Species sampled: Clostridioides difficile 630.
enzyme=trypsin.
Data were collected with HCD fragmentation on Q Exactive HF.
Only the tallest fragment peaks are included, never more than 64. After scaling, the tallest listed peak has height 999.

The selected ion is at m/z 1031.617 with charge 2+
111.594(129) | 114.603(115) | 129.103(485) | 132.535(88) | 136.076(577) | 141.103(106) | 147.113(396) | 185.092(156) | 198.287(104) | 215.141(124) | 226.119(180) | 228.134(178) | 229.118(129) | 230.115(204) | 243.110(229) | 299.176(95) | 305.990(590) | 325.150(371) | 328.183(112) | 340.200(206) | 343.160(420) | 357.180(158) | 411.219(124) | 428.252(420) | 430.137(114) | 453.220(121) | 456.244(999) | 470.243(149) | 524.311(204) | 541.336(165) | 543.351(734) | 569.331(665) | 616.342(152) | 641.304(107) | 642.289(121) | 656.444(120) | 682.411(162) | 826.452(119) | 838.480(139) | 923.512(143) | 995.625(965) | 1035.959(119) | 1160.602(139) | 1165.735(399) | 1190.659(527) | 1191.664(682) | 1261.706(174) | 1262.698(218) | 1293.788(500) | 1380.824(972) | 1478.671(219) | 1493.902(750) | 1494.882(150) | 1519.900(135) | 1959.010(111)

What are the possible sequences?
1. AGVDLIISGAGLPNKLPSLVK | 99%

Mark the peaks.
456.244 b5; 1380.824 y14; 995.625 y9; 1493.902 y15; 543.351 y5; 569.331 b6; 1293.788 y13; 129.103 y1-H2O; 428.252 a5; 343.160 b4; 1165.735 y11; 147.113 y1; 325.150 b4-H2O; 340.200 PNK internal; 228.134 b3; 541.336 a6; 682.411 b7; 185.092 PS internal; 1519.900 b16; 229.118 DL internal; 656.444 y6

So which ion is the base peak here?
Peak at m/z 456.244, assigned b5: the first 5 residues (AGVDL), charge 1+.

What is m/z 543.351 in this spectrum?
m/z: 543.351 | Ion: y5 | Description: the last 5 residues (PSLVK), charge 1+

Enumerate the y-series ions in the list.
y1, y5, y6, y9, y11, y13, y14 and y15.

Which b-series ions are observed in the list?
b3, b4, b5, b6, b7 and b16.